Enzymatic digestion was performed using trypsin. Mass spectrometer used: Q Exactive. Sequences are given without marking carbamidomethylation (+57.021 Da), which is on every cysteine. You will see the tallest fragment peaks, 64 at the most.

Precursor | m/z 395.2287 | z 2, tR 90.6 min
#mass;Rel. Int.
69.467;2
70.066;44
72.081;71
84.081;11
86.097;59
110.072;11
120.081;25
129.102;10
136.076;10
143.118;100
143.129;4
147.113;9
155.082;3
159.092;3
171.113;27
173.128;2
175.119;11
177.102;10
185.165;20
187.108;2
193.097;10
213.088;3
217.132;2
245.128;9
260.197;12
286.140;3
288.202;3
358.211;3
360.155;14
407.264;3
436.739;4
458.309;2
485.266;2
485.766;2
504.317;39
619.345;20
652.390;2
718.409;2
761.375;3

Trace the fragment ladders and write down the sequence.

Charge 2+ and m/z 395.2287 put the neutral mass of the precursor at 788.443 Da.

From the C-terminus, the y series, with water plus one proton (19.018) as its origin:
y1 147.113: +128.095 = K
y2 260.197: +113.084 = L/I
y3 407.264: +147.067 = F
y4 504.317: +97.053 = P
y5 619.345: +115.028 = D
y6 718.409: +99.064 = V
Final y -> MH+: 71.04 = A

In the b series, reading runs from the N-terminus and begins at a proton (1.007):
b2 171.113: +170.106 = perhaps A + V, or G + L/I (order unknown)
b3 286.140: +115.027 = D

Answer: the peptide is AVDPFLK, with calculated mass 788.443 Da. The masses do not tell L from I, so that choice is not read from the ladders.

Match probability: 99%
Fragment matches: 143.118 (a(2)), 72.081 (imm V), 86.097 (imm L/I), 70.066 (imm P), 504.317 (y(4)), 171.113 (b(2)), 120.081 (imm F), 619.345 (y(5)), 360.155 (internal DPF), 260.197 (y(2)), 84.081 (imm K-NH3), 129.102 (y(1)-H2O), 147.113 (y(1)), 245.128 (internal PF), 358.211 (internal PFL), 286.140 (b(3)), 407.264 (y(3)), 213.088 (internal DP), 217.132 (internal PF-CO), 718.409 (y(6))